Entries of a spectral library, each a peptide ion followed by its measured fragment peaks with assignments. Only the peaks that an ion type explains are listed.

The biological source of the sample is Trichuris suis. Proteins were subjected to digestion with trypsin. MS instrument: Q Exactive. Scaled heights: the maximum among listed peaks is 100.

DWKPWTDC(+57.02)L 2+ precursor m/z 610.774
86.097	100% Imm-L/I
88.040	9% a1
132.102	26% y1
133.043	55% Imm-C(cam)
159.091	16% Imm-W
274.119	98% a2
284.103	26% b2-H2O
292.133	47% y2
302.114	29% b2
377.113	8% int. TDC(+57.02)
385.188	16% int. PWT
500.214	43% int. PWTD
660.247	10% int. PWTDC(+57.02)
791.342	16% y6
814.388	7% b6
901.420	11% y7-H2O
919.435	25% y7
Match confidence: confident